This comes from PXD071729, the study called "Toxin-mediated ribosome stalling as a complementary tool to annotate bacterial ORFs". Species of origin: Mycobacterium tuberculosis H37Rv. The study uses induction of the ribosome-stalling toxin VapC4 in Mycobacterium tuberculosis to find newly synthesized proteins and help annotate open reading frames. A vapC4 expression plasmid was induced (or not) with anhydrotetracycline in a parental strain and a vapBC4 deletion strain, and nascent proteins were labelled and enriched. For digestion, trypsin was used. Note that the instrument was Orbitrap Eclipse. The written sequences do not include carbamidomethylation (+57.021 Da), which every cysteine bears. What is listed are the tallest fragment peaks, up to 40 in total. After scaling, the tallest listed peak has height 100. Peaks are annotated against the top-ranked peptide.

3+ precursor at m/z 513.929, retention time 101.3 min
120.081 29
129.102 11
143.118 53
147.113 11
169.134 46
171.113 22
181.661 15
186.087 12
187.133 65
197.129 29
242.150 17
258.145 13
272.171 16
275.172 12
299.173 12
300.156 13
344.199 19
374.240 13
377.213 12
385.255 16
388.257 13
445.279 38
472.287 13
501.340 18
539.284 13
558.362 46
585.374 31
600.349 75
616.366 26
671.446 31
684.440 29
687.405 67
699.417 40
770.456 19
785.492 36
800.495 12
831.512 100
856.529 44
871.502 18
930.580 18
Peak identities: 147.113 [y1 +K], 275.172 [y2 +Q], 388.257 [y3 +L], 501.340 [y4 +L], 616.366 [y5 +D], 687.405 [y6 +A], 800.495 [y7 +L], 129.102 [y1-18], 258.145 [y2-17], 120.081 [imm F]
Candidate: FAMSESSLADLLQK, probability 99%
Modified residues: none | Calculated monoisotopic mass: 1538.7650 Da | Cleavages seen: 7 of 13
Probable co-eluting peptide: GLANLLANLK (2+), giving 171.113 [b2], 242.150 [b3], 374.240 [y3], 445.279 [y4], 558.362 [y5], 671.446 [y6], 785.492 [y7], 856.529 [y8]